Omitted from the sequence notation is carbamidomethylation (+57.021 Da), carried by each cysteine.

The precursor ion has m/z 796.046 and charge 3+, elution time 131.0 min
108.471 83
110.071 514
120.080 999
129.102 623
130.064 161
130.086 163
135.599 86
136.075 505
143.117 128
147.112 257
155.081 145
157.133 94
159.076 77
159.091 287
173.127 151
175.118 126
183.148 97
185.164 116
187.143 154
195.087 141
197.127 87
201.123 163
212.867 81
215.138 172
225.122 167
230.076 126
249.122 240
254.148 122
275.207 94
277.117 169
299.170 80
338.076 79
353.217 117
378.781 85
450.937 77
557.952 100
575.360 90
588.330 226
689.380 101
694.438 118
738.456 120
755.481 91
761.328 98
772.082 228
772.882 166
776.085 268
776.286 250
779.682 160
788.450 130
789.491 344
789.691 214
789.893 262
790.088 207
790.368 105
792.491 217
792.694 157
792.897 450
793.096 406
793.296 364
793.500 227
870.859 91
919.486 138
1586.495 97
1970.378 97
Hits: {"FEDNFDATSNLNVMVTPTDKK": 0.90}
Monoisotopic mass: 2385.1158 Da
Bonds covered: 7 of 20
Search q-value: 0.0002
Source protein: Oxygen-evolving enhancer protein 2-1, chloroplastic (PSBP1, Q42029)
Precursor neutral mass: 2385.116 Da
Residues whose order the peaks leave open: F1-E2, D3-V13, P17-D19
Peak identities: 120.08 (imm(F)), 129.10 (y1-H2O+), 147.11 (y1+), 249.12 (a2+), 588.33 (y5+), 277.12 (b2+), 130.09 (y1-NH3+), 919.49 (y8+), 788.45 (y7+), 790.37 (p-NH3+++), 689.38 (y6+), 275.21 (y2+)

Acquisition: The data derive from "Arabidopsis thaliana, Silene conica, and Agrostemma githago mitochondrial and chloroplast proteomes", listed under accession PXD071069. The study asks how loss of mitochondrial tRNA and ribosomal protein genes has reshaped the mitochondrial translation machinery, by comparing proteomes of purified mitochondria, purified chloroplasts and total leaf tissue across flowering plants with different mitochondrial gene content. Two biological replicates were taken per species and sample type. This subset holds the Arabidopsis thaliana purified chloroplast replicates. Recorded for this sample: organism: Arabidopsis thaliana; strain: Col-0; material: purified chloroplasts from rosette leaves; time: about 9 weeks after sowing; medium: potting mix, short day (10 h light); extract: PreOmics iST lysis, S-trap tryptic digest. The digestion used trypsin. Spectra were recorded on Q Exactive HF using HCD fragmentation.